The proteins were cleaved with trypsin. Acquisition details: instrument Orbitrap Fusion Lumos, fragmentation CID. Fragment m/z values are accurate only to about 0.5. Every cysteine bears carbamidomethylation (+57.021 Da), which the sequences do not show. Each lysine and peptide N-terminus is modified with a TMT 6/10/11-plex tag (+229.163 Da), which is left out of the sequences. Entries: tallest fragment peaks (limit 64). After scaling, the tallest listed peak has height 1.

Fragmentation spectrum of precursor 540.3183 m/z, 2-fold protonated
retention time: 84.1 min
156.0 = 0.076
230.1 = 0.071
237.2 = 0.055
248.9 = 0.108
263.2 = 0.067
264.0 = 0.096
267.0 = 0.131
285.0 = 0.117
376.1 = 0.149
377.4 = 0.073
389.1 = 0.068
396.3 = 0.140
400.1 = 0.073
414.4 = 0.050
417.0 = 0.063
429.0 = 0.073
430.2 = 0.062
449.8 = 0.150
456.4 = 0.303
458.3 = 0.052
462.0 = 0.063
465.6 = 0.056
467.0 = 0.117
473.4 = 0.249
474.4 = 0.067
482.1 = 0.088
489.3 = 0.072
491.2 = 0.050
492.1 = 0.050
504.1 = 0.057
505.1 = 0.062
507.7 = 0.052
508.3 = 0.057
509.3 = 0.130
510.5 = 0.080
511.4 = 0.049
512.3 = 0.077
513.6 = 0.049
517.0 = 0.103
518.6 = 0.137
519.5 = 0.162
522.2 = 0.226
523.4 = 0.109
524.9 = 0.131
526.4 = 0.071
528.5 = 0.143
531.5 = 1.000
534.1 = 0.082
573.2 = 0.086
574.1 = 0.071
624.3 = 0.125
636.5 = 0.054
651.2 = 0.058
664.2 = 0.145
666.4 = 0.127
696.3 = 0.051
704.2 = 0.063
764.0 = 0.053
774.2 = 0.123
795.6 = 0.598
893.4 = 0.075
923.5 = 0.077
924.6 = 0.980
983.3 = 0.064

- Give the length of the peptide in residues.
  It contains 7 residues.

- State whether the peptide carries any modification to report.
  None to report.

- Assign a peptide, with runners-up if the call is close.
  LLPLEEH
Match probability: 0.95

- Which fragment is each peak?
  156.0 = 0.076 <y1>
230.1 = 0.071 <none>
237.2 = 0.055 <none>
248.9 = 0.108 <none>
263.2 = 0.067 <none>
264.0 = 0.096 <none>
267.0 = 0.131 <none>
285.0 = 0.117 <y2>
376.1 = 0.149 <none>
377.4 = 0.073 <none>
389.1 = 0.068 <none>
396.3 = 0.140 <none>
400.1 = 0.073 <none>
414.4 = 0.050 <none>
417.0 = 0.063 <none>
429.0 = 0.073 <none>
430.2 = 0.062 <none>
449.8 = 0.150 <none>
456.4 = 0.303 <b2>
458.3 = 0.052 <none>
462.0 = 0.063 <none>
465.6 = 0.056 <none>
467.0 = 0.117 <none>
473.4 = 0.249 <none>
474.4 = 0.067 <none>
482.1 = 0.088 <none>
489.3 = 0.072 <none>
491.2 = 0.050 <none>
492.1 = 0.050 <none>
504.1 = 0.057 <none>
505.1 = 0.062 <none>
507.7 = 0.052 <none>
508.3 = 0.057 <none>
509.3 = 0.130 <y4-H2O>
510.5 = 0.080 <none>
511.4 = 0.049 <none>
512.3 = 0.077 <none>
513.6 = 0.049 <none>
517.0 = 0.103 <none>
518.6 = 0.137 <none>
519.5 = 0.162 <none>
522.2 = 0.226 <none>
523.4 = 0.109 <none>
524.9 = 0.131 <none>
526.4 = 0.071 <none>
528.5 = 0.143 <none>
531.5 = 1.000 <precursor-H2O^2>
534.1 = 0.082 <none>
573.2 = 0.086 <none>
574.1 = 0.071 <none>
624.3 = 0.125 <y5>
636.5 = 0.054 <none>
651.2 = 0.058 <none>
664.2 = 0.145 <none>
666.4 = 0.127 <b4>
696.3 = 0.051 <none>
704.2 = 0.063 <none>
764.0 = 0.053 <none>
774.2 = 0.123 <none>
795.6 = 0.598 <b5>
893.4 = 0.075 <none>
923.5 = 0.077 <none>
924.6 = 0.980 <b6>
983.3 = 0.064 <none>

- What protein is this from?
  EH domain-containing protein 2 (Ehd2, Q8BH64), residues 33 to 39; it is shared, with other genes numbering 1.